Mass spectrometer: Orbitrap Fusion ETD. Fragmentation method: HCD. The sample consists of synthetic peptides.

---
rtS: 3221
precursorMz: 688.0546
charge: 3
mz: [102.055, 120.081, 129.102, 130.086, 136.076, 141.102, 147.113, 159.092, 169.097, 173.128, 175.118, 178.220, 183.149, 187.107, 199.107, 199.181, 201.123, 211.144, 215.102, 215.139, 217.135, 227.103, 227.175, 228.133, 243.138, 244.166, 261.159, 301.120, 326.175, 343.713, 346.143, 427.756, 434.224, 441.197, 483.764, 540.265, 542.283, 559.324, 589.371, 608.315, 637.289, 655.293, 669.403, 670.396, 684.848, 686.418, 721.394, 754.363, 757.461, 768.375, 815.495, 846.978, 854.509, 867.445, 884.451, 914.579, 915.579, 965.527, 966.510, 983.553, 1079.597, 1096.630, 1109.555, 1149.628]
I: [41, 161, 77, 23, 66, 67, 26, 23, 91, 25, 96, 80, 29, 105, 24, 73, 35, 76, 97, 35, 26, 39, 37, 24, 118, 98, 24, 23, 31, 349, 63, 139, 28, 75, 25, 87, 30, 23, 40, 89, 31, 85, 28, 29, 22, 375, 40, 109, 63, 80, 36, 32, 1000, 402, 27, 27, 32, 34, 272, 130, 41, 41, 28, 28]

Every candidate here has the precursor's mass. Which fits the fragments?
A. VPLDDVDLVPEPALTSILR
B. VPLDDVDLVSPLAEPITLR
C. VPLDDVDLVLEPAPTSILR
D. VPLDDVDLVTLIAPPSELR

Candidate C. Matching b and y ions: 7 for A, 6 for B, 14 for C and 6 for D.

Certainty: 0.98
Peak assignments: 102.055 Imm-E, 141.102 internal PA-CO, 169.097 internal PA, 173.128 internal SI-CO, 175.118 y1, 183.149 internal PL-CO, 187.107 internal DV-CO, 199.107 internal PT, 199.181 internal IL-CO, 201.123 internal SI, 211.144 internal PL, 215.102 internal DV, 215.139 internal LE-CO, 227.103 internal EP, 227.175 internal IL, 243.138 internal LE, 326.175 internal PLD, 343.713 y6++, 427.756 y8++, 441.197 internal PLDD, 483.764 y9-NH3++, 540.265 b5, 589.371 y5, 655.293 internal PLDDVD, 686.418 y6, 754.363 b7, 757.461 y7, 854.509 y8, 867.445 b8, 966.510 b9, 983.553 y9, 1079.597 b10, 1096.630 y10